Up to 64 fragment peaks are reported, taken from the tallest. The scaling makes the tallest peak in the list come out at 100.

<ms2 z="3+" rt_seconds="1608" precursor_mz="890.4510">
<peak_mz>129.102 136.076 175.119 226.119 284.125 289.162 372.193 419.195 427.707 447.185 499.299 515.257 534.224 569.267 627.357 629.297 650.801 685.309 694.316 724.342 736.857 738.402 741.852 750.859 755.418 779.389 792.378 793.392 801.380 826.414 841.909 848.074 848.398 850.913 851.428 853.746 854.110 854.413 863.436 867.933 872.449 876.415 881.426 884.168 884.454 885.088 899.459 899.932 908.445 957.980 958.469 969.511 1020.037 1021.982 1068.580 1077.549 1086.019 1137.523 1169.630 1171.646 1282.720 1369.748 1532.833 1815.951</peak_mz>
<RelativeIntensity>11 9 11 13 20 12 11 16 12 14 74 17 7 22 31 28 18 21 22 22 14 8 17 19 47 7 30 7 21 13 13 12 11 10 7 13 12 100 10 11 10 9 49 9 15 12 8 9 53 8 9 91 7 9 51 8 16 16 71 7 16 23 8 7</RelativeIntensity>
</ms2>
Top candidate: RKDDNPQPGEYSLTVDVQQPLGGR
Confidence in the match: 99%
Modified residues: none
Intensity explained: 72%
Cleavages seen: 14 of 23
Organism: Akkermansia muciniphila
Measured neutral mass: 2668.331 Da
Residues whose order the peaks leave open: R1-D4, P6-Q7, P8-E10, D16-V17, P20-L21
Annotation:
immonium Y 136.076
y1 175.119
int(PQ) 226.119
int(PGE) 284.125
y3 289.162
b7-NH3++ 419.195
b7++ 427.707
int(PGEY) 447.185
y5 499.299
b4 515.257
int(PGEYS) 534.224
b10++ 569.267
y6 627.357
b5 629.297
b11++ 650.801
b12-H2O++ 685.309
b12++ 694.316
b13-H2O++ 741.852
b13++ 750.859
y7 755.418
b14-H2O++ 792.378
b14++ 801.380
a7 826.414
b15-H2O++ 841.909
b15++ 850.913
y16-NH3++ 851.428
b7 854.413
precursor-H2O+++ 884.454
y17-H2O++ 899.459
y9 969.511
b18++ 1021.982
y10 1068.580
b19++ 1086.019
b10 1137.523
y11 1169.630
y12 1282.720
y13 1369.748

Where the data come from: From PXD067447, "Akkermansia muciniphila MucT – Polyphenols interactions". The sample derives from Akkermansia muciniphila ATCC BAA-835. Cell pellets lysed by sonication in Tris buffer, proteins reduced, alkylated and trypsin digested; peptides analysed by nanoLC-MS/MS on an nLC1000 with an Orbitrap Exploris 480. Cleavage enzyme: trypsin. The fragmentation method was HCD, and the measurements were made on Orbitrap Exploris 480.